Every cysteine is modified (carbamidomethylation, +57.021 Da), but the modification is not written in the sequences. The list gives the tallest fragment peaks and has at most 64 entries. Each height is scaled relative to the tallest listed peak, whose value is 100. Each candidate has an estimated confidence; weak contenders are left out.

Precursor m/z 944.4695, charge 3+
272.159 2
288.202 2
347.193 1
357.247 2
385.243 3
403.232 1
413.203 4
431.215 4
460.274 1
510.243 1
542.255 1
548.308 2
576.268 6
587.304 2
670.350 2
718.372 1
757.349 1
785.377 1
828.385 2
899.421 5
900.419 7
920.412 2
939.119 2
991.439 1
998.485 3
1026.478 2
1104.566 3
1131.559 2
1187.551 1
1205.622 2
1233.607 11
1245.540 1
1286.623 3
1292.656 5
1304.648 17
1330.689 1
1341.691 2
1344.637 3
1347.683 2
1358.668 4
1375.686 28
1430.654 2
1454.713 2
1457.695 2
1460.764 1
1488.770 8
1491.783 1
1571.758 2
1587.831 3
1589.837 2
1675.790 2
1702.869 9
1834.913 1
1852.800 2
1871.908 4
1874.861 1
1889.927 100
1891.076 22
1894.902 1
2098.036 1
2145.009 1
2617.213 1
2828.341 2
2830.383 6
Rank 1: TLGLYGKDQQEAALVDMVNDGVE[Dehydrated]DLR
Probability: 0.65
Next best: TLGLYGKDQQEAALVDMVNDGVED[Dehydrated]LR 0.10; TLGLYGKDQQEAALVDMVND[Dehydrated]GVEDLR 0.10
Neutral mass: 2830.387 Da
Fragment ions, assuming the first: 1375.686 is b13 | 1304.648 is b12 | 1233.607 is b11 | 1702.869 is b16 | 1488.770 is b14 | 899.421 is y8 | 1358.668 is b13-NH3 | 1104.566 is b10 | 1286.623 is b12-H2O | 998.485 is y9 | 385.243 is b4 | 1587.831 is b15 | 670.350 is y6 | 548.308 is b5 | 272.159 is b3 | 288.202 is y2 | 1347.683 is a13 | 357.247 is a4 | 2145.009 is b20-NH3 | 403.232 is y3 | 1460.764 is a14 | 785.377 is y7

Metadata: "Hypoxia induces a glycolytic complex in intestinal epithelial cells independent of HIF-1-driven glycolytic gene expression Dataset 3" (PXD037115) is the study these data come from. The origin of the sample is Homo sapiens. The sample: strain: Caco-2; material: cells. Protein digestion was performed with trypsin. Acquisition was done on Q Exactive. Note that fragments of known charge are reported as if singly charged.